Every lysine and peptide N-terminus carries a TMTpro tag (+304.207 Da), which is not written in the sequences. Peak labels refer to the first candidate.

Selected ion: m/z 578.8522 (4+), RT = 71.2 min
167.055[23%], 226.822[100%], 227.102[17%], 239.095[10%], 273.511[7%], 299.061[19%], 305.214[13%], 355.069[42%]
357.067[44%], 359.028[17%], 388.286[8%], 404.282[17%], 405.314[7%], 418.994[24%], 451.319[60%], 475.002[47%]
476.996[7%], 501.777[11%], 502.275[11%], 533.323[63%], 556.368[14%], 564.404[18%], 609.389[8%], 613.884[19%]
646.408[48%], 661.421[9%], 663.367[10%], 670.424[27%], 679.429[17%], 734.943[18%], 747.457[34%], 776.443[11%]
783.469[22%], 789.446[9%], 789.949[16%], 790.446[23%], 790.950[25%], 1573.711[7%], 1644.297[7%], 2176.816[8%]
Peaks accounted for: 227.10 is internal-PE, 305.21 is tag ion, 404.28 is b1, 451.32 is y1, 533.32 is b2, 556.37 is y4^2, 564.40 is y2, 613.88 is y5^2, 646.41 is b3, 661.42 is y3-H2O, 670.42 is y6^2, 679.43 is y3, 734.94 is y7^2, 747.46 is b4, 776.44 is internal-IDKD, 783.47 is y8^2
Call: VEITPEIDKDIK - confident
Molecular formula: C86[13C]21H181N17[15N]6O31 | Theoretical neutral mass: 2311.3820 Da | Share of listed intensity explained: 45% | Source protein: Potassium voltage-gated channel, shaker-related subfamily, beta member (Bd3502, Q6MHN8) | Protein positions: 302-313 | Taxon: Bdellovibrio bacteriovorus | Measured neutral mass: 2311.380 Da | Order not shown by the fragments: none

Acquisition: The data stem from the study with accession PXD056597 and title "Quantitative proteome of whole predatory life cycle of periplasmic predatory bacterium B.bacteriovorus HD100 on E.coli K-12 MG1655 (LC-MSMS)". The sample was taken from Bdellovibrio bacteriovorus HD100. Recorded for this sample: strain: HD100 and K-12 MG1655; material: cell pellet; genotype: wild type; medium: Ca/HEPES buffer. Digestion: trypsin. Instrument: Orbitrap Fusion Lumos.